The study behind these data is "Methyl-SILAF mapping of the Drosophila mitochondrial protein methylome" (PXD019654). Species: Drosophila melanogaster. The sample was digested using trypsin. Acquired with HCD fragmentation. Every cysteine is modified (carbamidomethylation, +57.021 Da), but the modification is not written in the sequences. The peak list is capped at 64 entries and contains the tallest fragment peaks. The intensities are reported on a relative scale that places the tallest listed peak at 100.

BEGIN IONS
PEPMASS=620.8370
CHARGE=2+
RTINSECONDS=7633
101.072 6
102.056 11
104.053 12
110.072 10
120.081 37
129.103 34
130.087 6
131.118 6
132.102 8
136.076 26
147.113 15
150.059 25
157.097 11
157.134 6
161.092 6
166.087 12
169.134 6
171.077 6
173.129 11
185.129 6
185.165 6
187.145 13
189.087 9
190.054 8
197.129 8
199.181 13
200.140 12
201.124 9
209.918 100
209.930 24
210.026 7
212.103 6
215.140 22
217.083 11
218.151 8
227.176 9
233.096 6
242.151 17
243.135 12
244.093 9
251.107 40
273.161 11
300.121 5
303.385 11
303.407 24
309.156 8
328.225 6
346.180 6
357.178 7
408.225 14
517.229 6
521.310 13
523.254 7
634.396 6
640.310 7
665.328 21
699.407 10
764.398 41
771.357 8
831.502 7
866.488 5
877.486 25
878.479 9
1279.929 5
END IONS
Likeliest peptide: IQDPPNVLLTM (99%)
Mods: none
Monoisotopic mass: 1239.6533 Da
Mass error: +4.9 ppm
Matched intensity: 30%
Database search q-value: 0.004
Observed mass: 1239.659 Da
Residues the ladder does not order: I1-Q2, P4-N6
Annotation: 150.06 = y1 +M | 251.11 = y2 +T | 242.15 = b2 +IQ | 357.18 = b3 +D | 665.33 = b6 +PPN | 764.40 = b7 +V | 877.49 = b8 +L | 233.10 = y2-18 | 346.18 = y3-18 | 866.49 = y8-18 | 309.16 = int PPN | 328.23 = int LLT | 408.23 = int PPNV | 521.31 = int PPNVL | 634.40 = int PPNVLL | 101.07 = Imm-Q | 104.05 = Imm-M